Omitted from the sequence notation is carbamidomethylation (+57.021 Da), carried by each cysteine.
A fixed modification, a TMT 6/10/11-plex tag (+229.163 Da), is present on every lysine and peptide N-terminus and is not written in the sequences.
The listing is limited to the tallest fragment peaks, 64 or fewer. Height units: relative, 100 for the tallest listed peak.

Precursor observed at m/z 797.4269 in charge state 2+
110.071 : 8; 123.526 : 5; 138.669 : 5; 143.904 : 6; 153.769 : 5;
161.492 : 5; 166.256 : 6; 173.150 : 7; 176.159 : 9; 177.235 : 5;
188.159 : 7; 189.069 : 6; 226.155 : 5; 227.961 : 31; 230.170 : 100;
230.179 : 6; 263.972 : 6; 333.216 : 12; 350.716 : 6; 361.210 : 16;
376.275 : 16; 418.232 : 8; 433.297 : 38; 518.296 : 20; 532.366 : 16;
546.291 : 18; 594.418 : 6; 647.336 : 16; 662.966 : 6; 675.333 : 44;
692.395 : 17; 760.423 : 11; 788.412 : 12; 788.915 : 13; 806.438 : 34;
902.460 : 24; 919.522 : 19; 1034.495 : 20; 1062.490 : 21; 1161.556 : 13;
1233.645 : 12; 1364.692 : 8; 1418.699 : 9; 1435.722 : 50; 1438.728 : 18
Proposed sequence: MGQEINCVGK - almost certain
Monoisotopic mass: 1592.8420 Da
Precursor mass error: -1.7 ppm
Cleavages seen: 9 of 9
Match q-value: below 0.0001
Protein match: Rootletin, isoform D (Root, Q9VCD1)
Protein positions: 322-331
Precursor neutral mass: 1592.839 Da
Residues the ladder does not order: none
Fragment matches:
ion	m/z
cleaved tag	230.170
a1	333.216
b1	361.210
y1	376.275
b2	418.232
y2	433.297
a3	518.296
y3	532.366
b3	546.291
a4	647.336
b4	675.333
y4	692.395
a5	760.423
b5	788.412
prec-17^2	788.915
y5	806.438
b6	902.460
y6	919.522
a7	1034.495
b7	1062.490
b8	1161.556
y9	1233.645

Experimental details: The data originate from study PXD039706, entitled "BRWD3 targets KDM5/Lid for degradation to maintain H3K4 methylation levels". Sample from Drosophila melanogaster. Conditions of this sample: material: embryos; time: 18-24 h after egg laying; extract: anti-HA immunoprecipitation; mixed conditions: BRWD3-HA IP and Oregon-R control IP, 3 replicates each. The proteins were cleaved with trypsin. Acquisition: HCD on Orbitrap Fusion.